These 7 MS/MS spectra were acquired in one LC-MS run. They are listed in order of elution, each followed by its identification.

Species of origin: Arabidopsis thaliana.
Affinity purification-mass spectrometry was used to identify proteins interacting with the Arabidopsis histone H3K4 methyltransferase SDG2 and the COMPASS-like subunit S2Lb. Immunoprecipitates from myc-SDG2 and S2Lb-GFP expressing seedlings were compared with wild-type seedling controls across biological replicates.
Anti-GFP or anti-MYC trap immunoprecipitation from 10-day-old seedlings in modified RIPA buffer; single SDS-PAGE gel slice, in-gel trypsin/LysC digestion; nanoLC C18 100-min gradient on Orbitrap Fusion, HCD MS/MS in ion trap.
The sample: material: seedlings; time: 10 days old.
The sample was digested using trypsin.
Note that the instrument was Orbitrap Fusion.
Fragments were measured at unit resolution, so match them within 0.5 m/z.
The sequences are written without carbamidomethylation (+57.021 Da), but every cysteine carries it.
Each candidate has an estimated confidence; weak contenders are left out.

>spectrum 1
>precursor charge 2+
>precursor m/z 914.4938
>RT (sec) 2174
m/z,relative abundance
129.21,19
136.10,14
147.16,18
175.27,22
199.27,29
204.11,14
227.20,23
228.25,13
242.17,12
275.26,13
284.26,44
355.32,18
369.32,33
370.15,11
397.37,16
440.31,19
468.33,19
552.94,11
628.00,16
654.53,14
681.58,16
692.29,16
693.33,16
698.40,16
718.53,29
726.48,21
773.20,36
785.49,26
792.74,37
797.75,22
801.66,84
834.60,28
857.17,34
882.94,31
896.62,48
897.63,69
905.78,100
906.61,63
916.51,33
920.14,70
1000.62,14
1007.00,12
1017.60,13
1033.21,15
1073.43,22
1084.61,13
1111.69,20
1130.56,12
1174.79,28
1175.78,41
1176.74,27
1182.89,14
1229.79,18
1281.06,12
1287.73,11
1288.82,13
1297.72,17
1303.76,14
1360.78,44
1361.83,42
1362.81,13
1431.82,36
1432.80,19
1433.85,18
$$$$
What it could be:
1) LIGLAGETNIQGEEQKK (99%)
Peak assignments: 129.21 y1-18; 147.16 y1; 199.27 a2; 227.20 b2; 275.26 y2; 284.26 b3; 369.32 a4; 397.37 b4; 440.31 a5; 468.33 b5; 654.53 b7; 718.53 y6; 773.20 y14^2; 801.66 y15^2; 905.78 prec-18^2; 1073.43 y9; 1174.79 y10; 1303.76 y11; 1360.78 y12; 1361.83 y12 iso1; 1431.82 y13; 1432.80 y13 iso1

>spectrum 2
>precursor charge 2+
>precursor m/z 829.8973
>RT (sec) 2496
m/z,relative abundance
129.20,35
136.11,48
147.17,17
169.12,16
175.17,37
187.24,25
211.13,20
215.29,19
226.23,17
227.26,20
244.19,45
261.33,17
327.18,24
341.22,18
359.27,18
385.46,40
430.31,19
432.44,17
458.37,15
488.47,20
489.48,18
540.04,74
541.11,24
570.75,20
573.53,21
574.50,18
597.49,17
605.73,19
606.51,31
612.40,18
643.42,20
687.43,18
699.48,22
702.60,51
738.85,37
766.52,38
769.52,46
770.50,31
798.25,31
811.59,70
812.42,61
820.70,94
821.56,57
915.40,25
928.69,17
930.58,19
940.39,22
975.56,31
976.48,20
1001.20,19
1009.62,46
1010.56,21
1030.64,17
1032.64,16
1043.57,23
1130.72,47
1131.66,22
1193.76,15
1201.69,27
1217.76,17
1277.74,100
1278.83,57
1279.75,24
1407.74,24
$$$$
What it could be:
1) EGGDVASLDAAEAQTPK (99%)
Peak assignments: 129.20 y1-18; 147.17 y1; 169.12 b2-18; 187.24 b2; 226.23 b3-18 or y2-18; 227.26 y2-17; 244.19 b3 or y2; 341.22 b4-18; 359.27 b4; 430.31 a5; 458.37 b5; 820.70 prec-18^2; 915.40 b10; 930.58 y9; 1043.57 y10; 1130.72 y11; 1131.66 y11 iso1; 1201.69 y12

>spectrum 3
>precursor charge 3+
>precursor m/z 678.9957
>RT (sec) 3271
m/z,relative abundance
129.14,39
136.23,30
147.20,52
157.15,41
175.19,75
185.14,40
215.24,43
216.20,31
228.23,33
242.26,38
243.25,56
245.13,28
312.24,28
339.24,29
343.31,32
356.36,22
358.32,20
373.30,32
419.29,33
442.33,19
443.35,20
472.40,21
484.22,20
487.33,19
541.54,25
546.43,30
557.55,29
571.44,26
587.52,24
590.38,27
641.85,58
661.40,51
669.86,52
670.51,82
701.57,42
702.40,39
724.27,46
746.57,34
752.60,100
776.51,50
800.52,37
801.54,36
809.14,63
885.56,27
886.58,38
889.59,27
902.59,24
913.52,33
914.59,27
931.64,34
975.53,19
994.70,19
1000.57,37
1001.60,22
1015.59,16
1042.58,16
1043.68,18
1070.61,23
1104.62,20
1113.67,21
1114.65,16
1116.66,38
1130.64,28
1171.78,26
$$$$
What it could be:
1) SSDELGLTQETQSLSFHR (99%)
Peak assignments: 147.20 a2; 175.19 y1 or b2; 312.24 y2; 419.29 b4; 442.33 y3-17; 546.43 y4; 724.27 y12^2; 746.57 y6; 752.60 y13^2; 809.14 y14^2; 975.53 y8; 1042.58 b10-18; 1104.62 y9

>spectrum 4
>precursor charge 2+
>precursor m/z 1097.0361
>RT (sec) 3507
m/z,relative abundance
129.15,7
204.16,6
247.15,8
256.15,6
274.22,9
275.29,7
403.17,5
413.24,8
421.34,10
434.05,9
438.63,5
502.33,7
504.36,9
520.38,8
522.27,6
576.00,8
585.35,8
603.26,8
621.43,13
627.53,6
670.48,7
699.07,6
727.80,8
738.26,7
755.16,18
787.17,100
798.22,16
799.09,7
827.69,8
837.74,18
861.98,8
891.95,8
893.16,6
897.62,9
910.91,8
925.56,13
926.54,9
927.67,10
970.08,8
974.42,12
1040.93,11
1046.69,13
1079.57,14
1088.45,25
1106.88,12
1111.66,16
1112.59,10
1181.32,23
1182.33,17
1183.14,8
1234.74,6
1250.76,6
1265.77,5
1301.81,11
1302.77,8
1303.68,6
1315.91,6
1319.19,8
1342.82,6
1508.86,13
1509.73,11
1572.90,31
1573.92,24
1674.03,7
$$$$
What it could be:
1) SSVFVTPPQGM[+15.9949]PVSQSWSQK (90%)
Peak assignments: 129.15 y1-18; 256.15 b3-18; 274.22 b3; 403.17 b4-18; 421.34 b4; 502.33 b5-18; 520.38 b5; 603.26 b6-18; 621.43 b6; 787.17 y14^2; 837.74 y15^2; 925.56 b9-18; 1046.69 y9; 1088.45 prec-18^2; 1250.76 y11; 1315.91 a13; 1572.90 y14; 1573.92 y14 iso1; 1674.03 y15

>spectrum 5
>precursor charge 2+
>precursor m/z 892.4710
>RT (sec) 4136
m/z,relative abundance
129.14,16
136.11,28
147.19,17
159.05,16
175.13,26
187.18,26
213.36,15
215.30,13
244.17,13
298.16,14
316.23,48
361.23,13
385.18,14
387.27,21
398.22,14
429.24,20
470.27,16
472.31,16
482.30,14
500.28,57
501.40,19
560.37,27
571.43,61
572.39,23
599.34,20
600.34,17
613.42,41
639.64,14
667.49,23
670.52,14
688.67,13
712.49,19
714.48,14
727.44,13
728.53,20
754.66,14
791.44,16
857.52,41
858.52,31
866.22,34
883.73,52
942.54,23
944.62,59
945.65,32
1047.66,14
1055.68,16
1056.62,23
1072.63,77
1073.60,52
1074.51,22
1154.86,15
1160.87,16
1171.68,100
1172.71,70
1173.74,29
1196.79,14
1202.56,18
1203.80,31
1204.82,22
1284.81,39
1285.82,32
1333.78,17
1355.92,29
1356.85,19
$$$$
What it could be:
1) GEEIAIVQSGTQPIWR (99%)
Peak assignments: 175.13 y1; 187.18 b2; 298.16 b3-18; 316.23 b3; 361.23 y2; 429.24 b4; 472.31 a5; 482.30 b5-18; 500.28 b5; 501.40 b5 iso1; 571.43 y4; 572.39 y4 iso1; 613.42 b6; 712.49 b7; 857.52 y7; 883.73 prec-18^2; 944.62 y8; 945.65 y8 iso1; 1072.63 y9; 1073.60 y9 iso1; 1171.68 y10; 1172.71 y10 iso1; 1284.81 y11; 1285.82 y11 iso1; 1355.92 y12; 1356.85 y12 iso1

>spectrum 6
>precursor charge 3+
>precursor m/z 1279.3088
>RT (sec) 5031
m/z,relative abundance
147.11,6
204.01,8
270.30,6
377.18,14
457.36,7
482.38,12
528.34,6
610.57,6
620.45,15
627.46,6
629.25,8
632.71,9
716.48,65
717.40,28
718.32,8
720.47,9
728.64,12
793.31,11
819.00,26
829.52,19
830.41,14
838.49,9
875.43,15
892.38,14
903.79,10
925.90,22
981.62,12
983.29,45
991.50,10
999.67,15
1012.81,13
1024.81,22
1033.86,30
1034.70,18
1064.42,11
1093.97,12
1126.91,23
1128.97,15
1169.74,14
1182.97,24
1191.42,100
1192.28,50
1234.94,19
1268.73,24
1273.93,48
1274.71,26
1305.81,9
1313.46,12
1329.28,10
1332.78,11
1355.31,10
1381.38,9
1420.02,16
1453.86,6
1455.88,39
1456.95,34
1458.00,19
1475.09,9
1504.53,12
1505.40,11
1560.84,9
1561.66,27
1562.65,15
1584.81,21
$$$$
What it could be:
1) RIPDLHQNTSIGSTDITDTWEPTEEGLLPLETTR (99%)
Peak assignments: 270.30 b2; 377.18 y3; 482.38 b4; 716.48 y6; 717.40 y6 iso1; 728.64 y13^2; 793.31 y14^2; 829.52 y7; 875.43 b16^2; 903.79 b24^3; 925.90 b17^2; 981.62 y9-18; 983.29 b18^2; 999.67 y9; 1024.81 b19-18^2; 1033.86 b19^2; 1126.91 b20^2; 1191.42 b21^2; 1332.78 b12; 1381.38 y25^2; 1455.88 y13; 1456.95 y13 iso1; 1504.53 b27^2; 1560.84 b28^2; 1584.81 y14

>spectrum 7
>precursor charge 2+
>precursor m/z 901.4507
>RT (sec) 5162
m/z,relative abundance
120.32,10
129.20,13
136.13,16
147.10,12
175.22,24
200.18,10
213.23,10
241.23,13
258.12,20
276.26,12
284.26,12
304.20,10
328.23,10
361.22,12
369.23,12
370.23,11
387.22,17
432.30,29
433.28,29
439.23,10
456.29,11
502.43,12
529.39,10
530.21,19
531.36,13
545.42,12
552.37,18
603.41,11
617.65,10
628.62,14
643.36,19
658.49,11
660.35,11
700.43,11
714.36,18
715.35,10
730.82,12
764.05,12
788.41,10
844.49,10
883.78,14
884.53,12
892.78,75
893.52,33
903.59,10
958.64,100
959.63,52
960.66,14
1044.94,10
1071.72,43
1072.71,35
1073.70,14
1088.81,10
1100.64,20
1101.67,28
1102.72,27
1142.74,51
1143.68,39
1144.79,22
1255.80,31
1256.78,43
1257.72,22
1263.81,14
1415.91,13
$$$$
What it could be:
1) QEECLAIGNELLAWR (99%)
Peak assignments: 175.22 y1; 241.23 b2-17; 258.12 b2; 361.22 y2; 369.23 b3-18; 387.22 b3; 432.30 y3; 530.21 b4-17; 545.42 y4; 628.62 y11^2; 643.36 b5-17; 658.49 y5; 660.35 b5; 714.36 b6-17; 715.35 b6-17 iso1; 844.49 b7; 884.53 y7-17 or b8-17; 892.78 prec-18^2; 958.64 y8; 959.63 y8 iso1; 1071.72 y9; 1072.71 y9 iso1; 1142.74 y10; 1143.68 y10 iso1; 1255.80 y11; 1415.91 y12